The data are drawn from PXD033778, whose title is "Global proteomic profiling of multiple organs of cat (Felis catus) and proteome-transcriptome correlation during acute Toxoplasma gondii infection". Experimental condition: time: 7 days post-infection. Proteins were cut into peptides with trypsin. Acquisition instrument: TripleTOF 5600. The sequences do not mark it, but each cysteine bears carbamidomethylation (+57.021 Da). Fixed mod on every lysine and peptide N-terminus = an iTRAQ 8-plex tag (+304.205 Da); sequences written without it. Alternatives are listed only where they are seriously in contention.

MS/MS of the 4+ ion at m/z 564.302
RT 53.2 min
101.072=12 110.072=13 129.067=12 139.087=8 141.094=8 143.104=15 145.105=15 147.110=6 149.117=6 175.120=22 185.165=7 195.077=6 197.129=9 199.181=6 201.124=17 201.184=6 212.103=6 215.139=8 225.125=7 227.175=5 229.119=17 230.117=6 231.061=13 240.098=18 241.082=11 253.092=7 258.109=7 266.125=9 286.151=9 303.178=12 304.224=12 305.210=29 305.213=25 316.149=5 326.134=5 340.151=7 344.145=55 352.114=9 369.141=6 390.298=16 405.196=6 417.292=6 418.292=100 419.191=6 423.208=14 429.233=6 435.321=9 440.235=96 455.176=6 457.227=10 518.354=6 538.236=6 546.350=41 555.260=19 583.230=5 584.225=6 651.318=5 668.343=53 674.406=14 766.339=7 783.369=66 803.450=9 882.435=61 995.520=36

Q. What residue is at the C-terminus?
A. R, that is, arginine.

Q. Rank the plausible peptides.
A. LQQELDDLLVDLDHQR
ID confidence: very high

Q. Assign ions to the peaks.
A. immonium H 110.072, y1 175.120, int LL-CO 199.181, int LD-CO 201.124, y3-NH3 2+ 212.103, int LL 227.175, int LD 229.119, int DD 231.061, int QE-H2O 240.098, int DH 253.092, int QE 258.109, int HQ 266.125, y2-NH3 286.151, y2 303.178, tag ion 305.210, int LDD 344.145, a1 390.298, b1 418.292, y3-NH3 423.208, y3 440.235, int LDDL 457.227, a2 518.354, y4-NH3 538.236, b2 546.350, y4 555.260, y5-NH3 651.318, y5 668.343, b3 674.406, y6-NH3 766.339, y6 783.369, b4 803.450, y7 882.435, y8 995.520

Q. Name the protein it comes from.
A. Myosin-9 (MYH9, A0ABI7YXZ1), residues 1439 to 1454.

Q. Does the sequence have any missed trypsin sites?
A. No, none.